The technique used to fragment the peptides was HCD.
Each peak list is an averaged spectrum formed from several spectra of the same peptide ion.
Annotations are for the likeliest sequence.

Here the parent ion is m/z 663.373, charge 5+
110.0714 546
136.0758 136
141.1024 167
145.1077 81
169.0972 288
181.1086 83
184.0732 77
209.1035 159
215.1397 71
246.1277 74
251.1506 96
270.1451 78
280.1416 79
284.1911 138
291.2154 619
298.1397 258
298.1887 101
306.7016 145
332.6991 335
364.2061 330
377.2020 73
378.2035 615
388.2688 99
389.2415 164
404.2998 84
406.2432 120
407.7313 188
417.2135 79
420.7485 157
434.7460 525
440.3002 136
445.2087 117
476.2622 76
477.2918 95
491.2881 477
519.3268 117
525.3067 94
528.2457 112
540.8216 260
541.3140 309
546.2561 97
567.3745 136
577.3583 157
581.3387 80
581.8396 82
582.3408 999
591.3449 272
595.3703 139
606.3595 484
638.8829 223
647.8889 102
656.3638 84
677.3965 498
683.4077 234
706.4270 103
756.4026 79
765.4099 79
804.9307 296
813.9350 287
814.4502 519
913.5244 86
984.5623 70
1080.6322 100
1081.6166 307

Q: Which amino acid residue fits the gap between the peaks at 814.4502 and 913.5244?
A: Here the gap is 99.0742, a match for valine (V) with its residue mass of 99.0684.

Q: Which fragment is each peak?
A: b9-H2O^2 (582.3408) | y1 (291.2154) | b5^2 (378.2035) | imm. H (110.0714) | b6^2 (434.7460) | y6 (814.4502) | y5 (677.3965) | y4 (606.3595) | b7^2 (491.2881) | y9^2 (541.3140) | y9 (1081.6166) | y14-H2O^2 (804.9307) | int PA (169.0972) | y14^2 (813.9350) | b9^2 (591.3449) | b8^2 (540.8216) | int PAE (298.1397) | b11^2 (683.4077) | b10-H2O^2 (638.8829) | y6^2 (407.7313) | int PA-CO (141.1024) | int AH (209.1035) | b4-H2O (577.3583) | b4 (595.3703) | b3-H2O (440.3002) | a4 (567.3745) | y2 (406.2432) | int PAEF (445.2087) | y3 (519.3268) | b10^2 (647.8889) | b4^2 (298.1887) | b8 (1080.6322) | int PAEFT (546.2561) | int HL (251.1506) | b13^3 (525.3067) | y7 (913.5244) | y11-H2O^2 (656.3638) | int AH-CO (181.1086) | intact tag (145.1077) | int AAH (280.1416) | int FTPA (417.2135) | y13^2 (765.4099) | y13-H2O^2 (756.4026) | int TPA (270.1451) | int PAVHA (476.2622) | int TL (215.1397) | y8 (984.5623)

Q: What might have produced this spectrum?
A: {"(itraq4)-LLSHC(cam)LLVTLAAHLPAEFTPAVHASLDK(itraq4)": "99%"}

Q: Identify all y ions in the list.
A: y1, y2, y3, y4, y5, y6, y7, y8, y9, y13 and y14.